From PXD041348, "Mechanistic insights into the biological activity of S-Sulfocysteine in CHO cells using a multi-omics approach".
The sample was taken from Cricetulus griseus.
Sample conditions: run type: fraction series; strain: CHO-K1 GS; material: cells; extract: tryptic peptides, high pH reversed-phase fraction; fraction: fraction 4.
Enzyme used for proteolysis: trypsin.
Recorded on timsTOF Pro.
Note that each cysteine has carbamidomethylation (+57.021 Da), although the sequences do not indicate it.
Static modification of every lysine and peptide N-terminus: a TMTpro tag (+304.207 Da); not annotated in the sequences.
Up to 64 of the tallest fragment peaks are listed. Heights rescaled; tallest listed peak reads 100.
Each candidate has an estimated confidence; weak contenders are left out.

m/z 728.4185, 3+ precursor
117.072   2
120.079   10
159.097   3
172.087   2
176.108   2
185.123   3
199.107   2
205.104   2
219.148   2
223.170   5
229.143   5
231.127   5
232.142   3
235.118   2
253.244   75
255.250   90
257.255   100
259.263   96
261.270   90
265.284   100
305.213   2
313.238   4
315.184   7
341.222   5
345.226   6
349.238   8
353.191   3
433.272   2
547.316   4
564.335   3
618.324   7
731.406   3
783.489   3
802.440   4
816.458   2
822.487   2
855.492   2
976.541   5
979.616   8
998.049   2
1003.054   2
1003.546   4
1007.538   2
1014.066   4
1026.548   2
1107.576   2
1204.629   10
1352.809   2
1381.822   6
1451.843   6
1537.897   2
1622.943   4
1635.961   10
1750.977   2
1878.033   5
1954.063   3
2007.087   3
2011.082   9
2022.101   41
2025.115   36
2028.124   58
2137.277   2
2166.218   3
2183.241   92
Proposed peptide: QNKPTGFALGSIEGR (fairly high, 90%)
Modified residues: only the fixed ones; Molecular formula: C84[13C]14H161N23[15N]4O28; Monoisotopic mass: 2182.2355 Da; Share of listed intensity explained: 17%; Cleavages seen: 10 of 14; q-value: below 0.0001; From protein: mRNA export factor (Rae1, G3HBL0); Taxon: Cricetulus griseus; Order not fixed by the main ion series: T5-F7, I12-E13, G14-R15
Fragment ions: 232.142: y_2, 618.324: y_6, 731.406: y_7, 802.440: y_8, 1107.576: y_11, 1204.629: y_12, 1750.977: y_14, 433.272: b_1, 547.316: b_2, 979.616: b_3, 1381.822: b_7, 1622.943: b_10, 855.492: b_11(2+), 172.087: y_3-18(2+), 2183.241: p, 120.079: immonium F, 305.213: cleaved tag